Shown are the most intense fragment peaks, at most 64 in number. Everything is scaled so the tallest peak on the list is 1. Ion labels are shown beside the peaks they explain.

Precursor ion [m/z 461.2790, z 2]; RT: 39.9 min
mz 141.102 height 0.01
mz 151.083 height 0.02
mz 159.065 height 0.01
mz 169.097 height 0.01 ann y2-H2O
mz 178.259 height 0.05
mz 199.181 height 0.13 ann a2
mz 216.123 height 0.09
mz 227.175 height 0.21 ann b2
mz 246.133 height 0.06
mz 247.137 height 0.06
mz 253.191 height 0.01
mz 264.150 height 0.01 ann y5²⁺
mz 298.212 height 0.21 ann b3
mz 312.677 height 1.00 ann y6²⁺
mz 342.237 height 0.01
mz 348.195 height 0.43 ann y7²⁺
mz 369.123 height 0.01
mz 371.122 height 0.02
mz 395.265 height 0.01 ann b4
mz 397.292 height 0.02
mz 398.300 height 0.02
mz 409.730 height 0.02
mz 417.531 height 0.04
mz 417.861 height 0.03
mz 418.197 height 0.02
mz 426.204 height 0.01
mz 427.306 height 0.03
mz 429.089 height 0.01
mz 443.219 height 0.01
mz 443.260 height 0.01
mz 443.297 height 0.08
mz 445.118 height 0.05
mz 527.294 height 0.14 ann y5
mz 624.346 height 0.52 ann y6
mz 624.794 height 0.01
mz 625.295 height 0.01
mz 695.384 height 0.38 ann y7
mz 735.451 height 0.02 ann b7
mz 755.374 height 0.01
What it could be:
1) LLAPPSRPA | firm
PTMs: none
Molecular formula: C42H72N12O11
Calculated mass: 920.5444 Da
Intensity explained: 80%
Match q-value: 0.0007
Protein match: Platelet glycoprotein Ib beta chain (GP1BB, P13224)
Measured neutral mass: 920.543 Da
Stretches of unproven order: P5-R7, P8-A9

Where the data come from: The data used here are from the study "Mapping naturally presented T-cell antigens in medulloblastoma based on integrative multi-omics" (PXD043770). Species: Homo sapiens. Recorded for this sample: material: brain tumor tissue; clinical group: medulloblastoma; extract: HLA class I immunoprecipitation (W6/32). Undigested sample; no protease applied. The fragmentation method was CID, and the measurements were made on Orbitrap Fusion Lumos.